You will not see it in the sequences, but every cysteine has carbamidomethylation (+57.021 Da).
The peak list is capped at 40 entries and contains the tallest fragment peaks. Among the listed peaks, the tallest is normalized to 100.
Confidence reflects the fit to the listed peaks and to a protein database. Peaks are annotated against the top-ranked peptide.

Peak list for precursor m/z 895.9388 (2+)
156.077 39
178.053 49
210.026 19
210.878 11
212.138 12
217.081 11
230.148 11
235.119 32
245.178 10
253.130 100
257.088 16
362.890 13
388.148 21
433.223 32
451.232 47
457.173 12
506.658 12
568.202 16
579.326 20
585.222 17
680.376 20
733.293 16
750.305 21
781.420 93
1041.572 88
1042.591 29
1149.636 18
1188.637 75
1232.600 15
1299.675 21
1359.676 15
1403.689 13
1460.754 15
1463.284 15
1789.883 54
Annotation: 253.130: y2 | 781.420: y7 | 1041.572: y9 | 1188.637: y10 | 451.232: y4 | 156.077: y1 | 433.223: y4-H2O | 235.119: y2-H2O | 1299.675: y11-NH3 | 750.305: b7 | 388.148: b4 | 680.376: y6 | 579.326: y5 | 585.222: b6-H2O | 1460.754: y13 | 457.173: b5-H2O | 212.138: int(TK-H2O) | 217.081: b2 | 230.148: int(TK)
Best match: DTNGSQFFITTKPTPH (prob. 99%)
Modifications: none
Calculated mass: 1789.8635 Da
Intensity explained: 68%
Backbone bonds with an ion: 11 of 15
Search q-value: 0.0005
Protein: Peptidyl-prolyl cis-trans isomerase G (Ppig, A2AR02)
Organism: Mus musculus
Measured neutral mass: 1789.863 Da

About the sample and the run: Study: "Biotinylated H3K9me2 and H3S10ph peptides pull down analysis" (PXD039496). In terms of species, the sample is from Mus musculus. The sample: strain: EGFP-SSC cell line; material: spermatogonial stem cell lysate; treatment: H3S10ph peptide bait; time: 48 h differentiation co-culture; extract: biotin-streptavidin peptide pull-down, on-bead digest. Peptides were generated by digestion with trypsin. Instrument: Orbitrap Fusion Lumos. These are deconvoluted peaks, so an ion of higher charge, the precursor included, can appear at its 1+ m/z.